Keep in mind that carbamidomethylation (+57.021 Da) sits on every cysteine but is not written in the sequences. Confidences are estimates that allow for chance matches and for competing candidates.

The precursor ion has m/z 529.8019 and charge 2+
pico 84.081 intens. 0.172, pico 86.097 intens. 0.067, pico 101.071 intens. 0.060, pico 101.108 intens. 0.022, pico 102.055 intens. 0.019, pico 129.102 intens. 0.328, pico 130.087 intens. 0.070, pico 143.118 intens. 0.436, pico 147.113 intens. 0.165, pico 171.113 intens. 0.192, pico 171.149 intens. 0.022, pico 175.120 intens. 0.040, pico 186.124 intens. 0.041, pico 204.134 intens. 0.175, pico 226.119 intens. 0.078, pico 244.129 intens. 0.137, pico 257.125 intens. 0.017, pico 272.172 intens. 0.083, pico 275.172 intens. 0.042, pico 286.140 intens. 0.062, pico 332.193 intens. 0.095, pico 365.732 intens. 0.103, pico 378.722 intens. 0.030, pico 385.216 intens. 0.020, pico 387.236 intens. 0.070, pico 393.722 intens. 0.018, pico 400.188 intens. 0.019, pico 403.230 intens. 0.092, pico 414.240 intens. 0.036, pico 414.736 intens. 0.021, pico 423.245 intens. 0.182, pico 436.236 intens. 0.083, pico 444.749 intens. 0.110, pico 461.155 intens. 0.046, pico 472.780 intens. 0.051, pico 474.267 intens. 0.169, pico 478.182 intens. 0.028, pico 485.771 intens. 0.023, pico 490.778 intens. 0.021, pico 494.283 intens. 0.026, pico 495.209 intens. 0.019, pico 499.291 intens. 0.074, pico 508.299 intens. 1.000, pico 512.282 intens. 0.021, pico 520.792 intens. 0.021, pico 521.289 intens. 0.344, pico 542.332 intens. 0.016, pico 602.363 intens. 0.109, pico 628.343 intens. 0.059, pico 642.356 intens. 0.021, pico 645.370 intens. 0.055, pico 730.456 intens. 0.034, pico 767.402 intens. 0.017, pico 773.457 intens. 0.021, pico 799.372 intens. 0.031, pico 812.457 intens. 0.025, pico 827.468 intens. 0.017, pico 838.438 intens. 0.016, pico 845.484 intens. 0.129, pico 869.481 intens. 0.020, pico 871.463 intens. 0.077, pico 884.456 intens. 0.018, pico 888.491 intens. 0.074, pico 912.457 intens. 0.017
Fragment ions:
521.29	precursor-NH3 2+
129.10	y1-H2O
204.13	y2
84.08	Imm-K-NH3
147.11	y1
499.29	b4
130.09	y1-NH3
86.10	Imm-L/I
101.07	Imm-Q
275.17	y3
186.12	y2-H2O
101.11	a1
520.79	precursor-H2O 2+
102.06	Imm-E
767.40	b6-NH3
838.44	b7-NH3
Candidate: KQLEREAGK (80%); alternatively ERLEKQQK (5%)
Different peptides fit this precursor.
Measured neutral mass: 1057.589 Da

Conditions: Species of origin: Homo sapiens. Sample details: treatment: bait: biotinylated LINC00955 RNA probe. The proteins were cleaved with trypsin. Mass spectrometer Q Exactive HF, fragmentation HCD.